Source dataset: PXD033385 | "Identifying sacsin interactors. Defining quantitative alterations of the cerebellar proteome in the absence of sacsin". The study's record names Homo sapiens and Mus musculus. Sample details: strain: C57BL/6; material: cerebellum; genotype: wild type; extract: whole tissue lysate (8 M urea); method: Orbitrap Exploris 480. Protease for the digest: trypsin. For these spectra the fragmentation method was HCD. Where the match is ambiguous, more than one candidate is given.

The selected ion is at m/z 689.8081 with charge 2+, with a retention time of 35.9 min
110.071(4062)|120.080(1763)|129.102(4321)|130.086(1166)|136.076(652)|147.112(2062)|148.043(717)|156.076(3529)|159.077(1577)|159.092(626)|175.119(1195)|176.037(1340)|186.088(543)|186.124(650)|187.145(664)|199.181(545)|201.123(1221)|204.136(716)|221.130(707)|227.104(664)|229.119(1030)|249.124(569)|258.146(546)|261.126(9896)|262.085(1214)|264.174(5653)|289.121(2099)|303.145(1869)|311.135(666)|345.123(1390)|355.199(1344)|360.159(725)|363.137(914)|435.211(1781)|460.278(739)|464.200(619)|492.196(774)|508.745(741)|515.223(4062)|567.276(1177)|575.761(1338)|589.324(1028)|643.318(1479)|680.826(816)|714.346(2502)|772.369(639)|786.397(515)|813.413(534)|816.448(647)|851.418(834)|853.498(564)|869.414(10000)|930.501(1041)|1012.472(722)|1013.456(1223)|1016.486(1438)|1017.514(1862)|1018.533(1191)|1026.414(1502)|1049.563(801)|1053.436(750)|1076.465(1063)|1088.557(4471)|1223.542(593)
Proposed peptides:
1) TGCTFPEKPDFH (99%)
Modifications: none | Error: -0.5 ppm | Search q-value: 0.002 | Residues whose order the peaks leave open: T1-G2, P9-D10
Explained peaks: 110.071 -> immonium H | 120.080 -> immonium F | 156.076 -> y1 | 159.077 -> b2 | 262.085 -> b3 | 303.145 -> y2 | 345.123 -> b4-H2O | 355.199 -> int PEK | 363.137 -> b4 | 435.211 -> y7++ | 492.196 -> b5-H2O | 508.745 -> y8++ | 515.223 -> y4 | 567.276 -> int PEKPD | 643.318 -> y5 | 714.346 -> int PEKPDF | 772.369 -> y6 | 869.414 -> y7 | 1016.486 -> y8 | 1076.465 -> b10 | 1223.542 -> b11